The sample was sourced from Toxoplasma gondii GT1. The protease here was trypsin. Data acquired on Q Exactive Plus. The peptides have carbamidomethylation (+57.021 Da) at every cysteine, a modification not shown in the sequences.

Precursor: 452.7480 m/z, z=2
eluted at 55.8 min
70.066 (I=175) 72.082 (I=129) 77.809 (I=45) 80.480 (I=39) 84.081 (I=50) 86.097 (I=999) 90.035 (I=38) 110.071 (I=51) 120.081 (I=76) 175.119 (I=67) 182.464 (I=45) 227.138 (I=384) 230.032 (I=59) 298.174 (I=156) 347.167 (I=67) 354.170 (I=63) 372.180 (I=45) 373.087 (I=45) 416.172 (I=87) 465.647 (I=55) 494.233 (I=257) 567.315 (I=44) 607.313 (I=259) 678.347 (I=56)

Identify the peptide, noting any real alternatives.
1. [Acetyl]-ALAIFGDR (prob. 99%)

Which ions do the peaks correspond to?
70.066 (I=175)[?] 72.082 (I=129)[?] 77.809 (I=45)[?] 80.480 (I=39)[?] 84.081 (I=50)[?] 86.097 (I=999)[L/I immonium] 90.035 (I=38)[?] 110.071 (I=51)[?] 120.081 (I=76)[F immonium] 175.119 (I=67)[y1] 182.464 (I=45)[?] 227.138 (I=384)[b2] 230.032 (I=59)[?] 298.174 (I=156)[b3] 347.167 (I=67)[y3] 354.170 (I=63)[?] 372.180 (I=45)[?] 373.087 (I=45)[?] 416.172 (I=87)[?] 465.647 (I=55)[?] 494.233 (I=257)[y4] 567.315 (I=44)[?] 607.313 (I=259)[y5] 678.347 (I=56)[y6]

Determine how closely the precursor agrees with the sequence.
With a calculated m/z of 452.7480, the error comes to 0.0 ppm.

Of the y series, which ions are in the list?
y1, y3, y4, y5 and y6.

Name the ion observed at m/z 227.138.
It is b2 at m/z 227.138: the first 2 residues (AL), charge 1+.